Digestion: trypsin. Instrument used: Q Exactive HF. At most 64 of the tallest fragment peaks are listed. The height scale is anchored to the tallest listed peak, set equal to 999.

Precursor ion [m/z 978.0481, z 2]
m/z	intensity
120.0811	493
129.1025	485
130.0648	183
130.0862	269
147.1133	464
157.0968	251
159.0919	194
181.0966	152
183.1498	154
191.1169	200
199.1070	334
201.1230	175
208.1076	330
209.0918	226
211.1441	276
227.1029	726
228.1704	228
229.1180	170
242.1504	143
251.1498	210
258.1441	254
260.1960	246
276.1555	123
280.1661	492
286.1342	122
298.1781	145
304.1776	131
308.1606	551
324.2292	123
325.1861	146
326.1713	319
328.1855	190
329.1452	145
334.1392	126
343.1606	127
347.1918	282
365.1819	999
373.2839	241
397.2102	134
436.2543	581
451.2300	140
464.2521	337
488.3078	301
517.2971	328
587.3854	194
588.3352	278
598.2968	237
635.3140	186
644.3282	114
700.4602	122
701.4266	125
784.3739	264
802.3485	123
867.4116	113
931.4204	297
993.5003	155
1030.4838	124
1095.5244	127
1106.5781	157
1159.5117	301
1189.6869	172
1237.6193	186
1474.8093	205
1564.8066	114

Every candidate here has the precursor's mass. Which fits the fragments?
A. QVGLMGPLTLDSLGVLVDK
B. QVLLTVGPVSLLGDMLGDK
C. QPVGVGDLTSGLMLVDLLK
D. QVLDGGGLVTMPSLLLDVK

Option C: QPVGVGDLTSGLMLVDLLK. Matched b and y ions per candidate: 1 for A, 1 for B, 9 for C and 3 for D.

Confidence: 99%
Annotation: 365.18 b4-NH3; 308.16 b3-NH3; 129.10 y1-H2O; 147.11 y1; 464.25 b5-NH3; 208.11 b2-H2O; 488.31 y4; 130.09 y1-NH3; 258.14 internal-SGL; 260.20 y2; 373.28 y3; 209.09 b2-NH3; 1474.81 y14; 587.39 y5; 328.19 internal-LVD; 1237.62 b13-H2O; 635.31 b7-H2O; 1189.69 y11; 1106.58 b12-H2O; 993.50 b11-H2O; 325.19 b3; 329.15 internal-GVGD; 700.46 y6; 1564.81 b16-H2O
Further peaks fit a co-eluting peptide: HLAEFWM[Oxidation]VEPEVAFADLNDIAGLAEK (3+), giving 251.15 b2; 276.16 y2; 347.19 y3; 451.23 b4; 517.30 y5; 588.34 y6; 598.30 b5; 784.37 b6; 1030.48 b8